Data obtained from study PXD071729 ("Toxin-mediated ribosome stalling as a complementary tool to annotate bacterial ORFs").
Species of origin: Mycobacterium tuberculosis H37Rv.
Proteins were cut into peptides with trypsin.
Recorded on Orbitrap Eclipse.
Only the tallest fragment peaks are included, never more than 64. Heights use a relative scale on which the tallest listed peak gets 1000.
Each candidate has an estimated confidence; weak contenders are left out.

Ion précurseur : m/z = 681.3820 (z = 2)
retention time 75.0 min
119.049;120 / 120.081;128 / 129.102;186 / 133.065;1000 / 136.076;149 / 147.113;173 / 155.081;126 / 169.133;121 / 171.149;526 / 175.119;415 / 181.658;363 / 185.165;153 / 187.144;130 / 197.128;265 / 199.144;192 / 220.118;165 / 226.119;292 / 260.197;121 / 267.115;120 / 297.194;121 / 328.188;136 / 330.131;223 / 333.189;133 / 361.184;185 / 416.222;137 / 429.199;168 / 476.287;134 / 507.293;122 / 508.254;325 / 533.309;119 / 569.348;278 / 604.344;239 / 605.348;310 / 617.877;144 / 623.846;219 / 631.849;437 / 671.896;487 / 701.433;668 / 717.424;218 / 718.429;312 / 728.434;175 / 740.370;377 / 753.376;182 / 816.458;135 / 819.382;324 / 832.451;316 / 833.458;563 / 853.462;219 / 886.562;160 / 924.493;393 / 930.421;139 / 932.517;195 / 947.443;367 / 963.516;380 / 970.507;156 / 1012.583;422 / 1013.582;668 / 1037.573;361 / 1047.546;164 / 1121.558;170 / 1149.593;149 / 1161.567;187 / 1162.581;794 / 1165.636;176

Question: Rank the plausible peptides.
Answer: VPQLAIHLAEDR, confident

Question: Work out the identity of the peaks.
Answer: 169.133: a2, 175.119: y1, 197.128: b2, 297.194: a3, 631.849: y11++, 740.370: y6, 853.462: y7, 924.493: y8, 1037.573: y9, 1165.636: y10
Probable second peptide in the scan: VVDDVDLASISAR, 2+, precursor 680.36. Ions: 199.144: b2, 333.189: y3, 429.199: b4, 533.309: y5, 604.344: y6, 717.424: y7, 832.451: y8